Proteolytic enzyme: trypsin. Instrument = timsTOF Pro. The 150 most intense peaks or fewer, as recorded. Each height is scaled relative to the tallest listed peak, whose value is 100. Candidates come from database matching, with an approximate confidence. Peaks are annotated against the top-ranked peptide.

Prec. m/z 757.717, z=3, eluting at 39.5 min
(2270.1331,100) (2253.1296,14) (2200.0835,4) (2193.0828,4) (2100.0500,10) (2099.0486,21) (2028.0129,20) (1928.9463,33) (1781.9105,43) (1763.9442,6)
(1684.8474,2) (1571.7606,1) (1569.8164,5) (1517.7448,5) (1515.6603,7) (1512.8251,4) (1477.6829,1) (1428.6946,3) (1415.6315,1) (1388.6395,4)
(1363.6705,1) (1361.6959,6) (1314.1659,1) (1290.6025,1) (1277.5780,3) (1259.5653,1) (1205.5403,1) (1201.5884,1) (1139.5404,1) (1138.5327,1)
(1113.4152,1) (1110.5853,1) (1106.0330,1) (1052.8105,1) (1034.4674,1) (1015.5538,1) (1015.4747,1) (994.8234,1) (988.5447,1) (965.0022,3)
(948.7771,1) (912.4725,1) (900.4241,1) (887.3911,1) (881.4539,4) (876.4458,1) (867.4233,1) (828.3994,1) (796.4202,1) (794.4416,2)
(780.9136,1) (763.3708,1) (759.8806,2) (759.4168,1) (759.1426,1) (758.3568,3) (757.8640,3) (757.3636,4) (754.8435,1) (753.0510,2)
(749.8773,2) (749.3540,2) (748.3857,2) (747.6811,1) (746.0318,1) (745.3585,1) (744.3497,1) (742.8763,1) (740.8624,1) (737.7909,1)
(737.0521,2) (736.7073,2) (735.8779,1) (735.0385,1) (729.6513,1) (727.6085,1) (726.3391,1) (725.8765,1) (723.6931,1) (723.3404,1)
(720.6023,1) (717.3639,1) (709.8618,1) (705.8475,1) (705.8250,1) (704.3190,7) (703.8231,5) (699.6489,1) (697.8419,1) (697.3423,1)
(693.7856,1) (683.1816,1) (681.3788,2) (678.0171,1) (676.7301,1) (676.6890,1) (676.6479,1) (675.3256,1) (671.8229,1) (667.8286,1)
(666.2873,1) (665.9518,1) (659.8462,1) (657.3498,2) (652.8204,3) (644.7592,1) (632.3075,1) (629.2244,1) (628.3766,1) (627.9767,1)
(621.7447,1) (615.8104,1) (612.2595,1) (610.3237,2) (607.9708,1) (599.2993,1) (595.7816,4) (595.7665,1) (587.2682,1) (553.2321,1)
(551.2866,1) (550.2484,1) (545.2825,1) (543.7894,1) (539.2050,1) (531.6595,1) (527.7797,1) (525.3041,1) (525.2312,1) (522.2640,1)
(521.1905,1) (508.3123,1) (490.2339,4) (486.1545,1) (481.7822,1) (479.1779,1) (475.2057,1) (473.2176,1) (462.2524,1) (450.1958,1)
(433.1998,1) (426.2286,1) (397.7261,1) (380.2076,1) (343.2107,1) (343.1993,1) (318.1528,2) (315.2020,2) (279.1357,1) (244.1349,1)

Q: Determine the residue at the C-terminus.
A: Lysine, written K.

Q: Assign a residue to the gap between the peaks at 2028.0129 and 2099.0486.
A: The match is alanine (A): gap 71.0357, residue mass 71.0371.

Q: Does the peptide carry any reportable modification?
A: Yep: oxidation on M5.

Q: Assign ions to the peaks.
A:
610.3237	y(5)
794.4416	y(7)
397.7261	y(7)++
1512.8251	y(13)
1569.8164	y(14)
1684.8474	y(15)
1781.9105	y(16)
1928.9463	y(17)
2028.0129	y(18)
2099.0486	y(19)
2200.0835	y(20)
343.1993	b(4)
490.2339	b(5)
887.3911	b(9)
1034.4674	b(10)
1277.5780	b(12)
1477.6829	b(14)
315.2020	y(3)-NH3
748.3857	y(13)-NH3++
1259.5653	b(12)-H2O
2100.0500	y(19) 13C

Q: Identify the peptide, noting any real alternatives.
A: ATAVM[+15.9949]PDGQFKDISLADYKGK (prob. 99%)

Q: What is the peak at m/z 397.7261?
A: The peak at m/z 397.7261 is the ion y(7)++, which here means the last 7 residues (LADYKGK), charge 2+.

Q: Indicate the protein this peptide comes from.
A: Peroxiredoxin-1 (PRDX1, Q5E947), residues 17 to 37; number of other genes with the same peptide: 2.

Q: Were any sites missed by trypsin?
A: The enzyme failed to cut after K11 and K19, giving a count of 2.

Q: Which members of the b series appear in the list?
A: b4, b5, b9, b10, b12 and b14.